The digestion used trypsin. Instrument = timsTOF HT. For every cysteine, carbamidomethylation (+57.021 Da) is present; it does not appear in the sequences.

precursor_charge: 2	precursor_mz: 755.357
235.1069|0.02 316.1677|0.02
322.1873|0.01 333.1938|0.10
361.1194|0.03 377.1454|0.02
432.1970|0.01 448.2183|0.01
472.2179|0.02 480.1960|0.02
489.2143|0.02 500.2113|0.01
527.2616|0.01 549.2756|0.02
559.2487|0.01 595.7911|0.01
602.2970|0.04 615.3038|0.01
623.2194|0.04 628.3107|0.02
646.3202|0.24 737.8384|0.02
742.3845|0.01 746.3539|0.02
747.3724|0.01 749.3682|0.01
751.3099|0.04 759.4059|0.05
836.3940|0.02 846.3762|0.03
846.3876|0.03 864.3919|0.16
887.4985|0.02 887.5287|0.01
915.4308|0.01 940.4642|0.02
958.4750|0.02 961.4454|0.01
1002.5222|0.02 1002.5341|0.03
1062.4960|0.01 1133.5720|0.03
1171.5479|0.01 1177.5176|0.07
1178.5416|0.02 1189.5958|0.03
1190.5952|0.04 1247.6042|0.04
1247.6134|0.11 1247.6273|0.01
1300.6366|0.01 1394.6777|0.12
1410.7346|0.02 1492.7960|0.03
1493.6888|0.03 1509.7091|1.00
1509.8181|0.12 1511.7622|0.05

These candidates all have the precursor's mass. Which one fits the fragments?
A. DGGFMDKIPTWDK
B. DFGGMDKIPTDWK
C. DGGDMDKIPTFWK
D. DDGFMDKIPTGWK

The answer is B. The b and y ions that match come to 14 for A, 19 for B, 3 for C and 3 for D.

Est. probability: 99%
What each peak is: {"y2": 333.1938, "y3": 448.2183, "y4": 549.2756, "y5": 646.3202, "y6": 759.4059, "y7": 887.4985, "y8": 1002.5222, "y9": 1133.5720, "y10": 1190.5952, "y10(2+)": 595.7911, "y11": 1247.6134, "y12": 1394.6777, "b4": 377.1454, "b6": 623.2194, "b7": 751.3099, "b8": 864.3919, "b9": 961.4454, "b10": 1062.4960, "b11": 1177.5176, "y2-NH3": 316.1677, "y5-H2O": 628.3107, "y6-NH3": 742.3845, "y11-H2O(2+)": 615.3038, "b8-H2O": 846.3762, "b9-H2O(2+)": 472.2179, "a2": 235.1069, "a8": 836.3940, "p-H2O(2+)": 746.3539, "p": 1509.7091, "GGMD internal": 361.1194, "PTDW internal": 500.2113}